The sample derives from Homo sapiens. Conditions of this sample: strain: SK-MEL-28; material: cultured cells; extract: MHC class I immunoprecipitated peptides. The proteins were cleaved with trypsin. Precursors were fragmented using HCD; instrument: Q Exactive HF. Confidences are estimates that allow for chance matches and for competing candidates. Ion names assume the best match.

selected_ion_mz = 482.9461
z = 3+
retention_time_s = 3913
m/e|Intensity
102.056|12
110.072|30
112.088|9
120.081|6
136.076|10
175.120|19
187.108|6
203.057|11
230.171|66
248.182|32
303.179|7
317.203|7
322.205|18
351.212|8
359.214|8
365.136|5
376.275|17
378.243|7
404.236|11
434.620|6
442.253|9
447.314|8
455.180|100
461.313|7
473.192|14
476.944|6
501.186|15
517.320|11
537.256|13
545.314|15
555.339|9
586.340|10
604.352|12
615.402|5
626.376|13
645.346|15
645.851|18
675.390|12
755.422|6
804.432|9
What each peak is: 175.120 (y1), 303.179 (y2), 322.205 (y5^2+), 317.203 (b1), 404.236 (b2), 517.320 (b3), 604.352 (b4), 675.390 (b5), 804.432 (b6), 442.253 (y3-NH3), 555.339 (y4-NH3), 626.376 (y5-NH3), 755.422 (y6-NH3), 586.340 (b4-H2O), 476.944 (parent-H2O^3+), 102.056 (imm. E), 112.088 (imm. R-NH3), 230.171 (intact tag)
Putative peptide: [TMT6plex]-SSLSAEAIRQR
P(correct): 0.99
Mods: a TMT 6/10/11-plex tag on the N-terminus; Calculated monoisotopic mass: 1445.8153 Da; Matched intensity: 41%; Cleavages seen: 8 of 10; Source protein: Spectrin beta chain, non-erythrocytic 1 (SPTBN1, Q01082); Protein's organism: Homo sapiens; Cleavage: one end was not made by the enzyme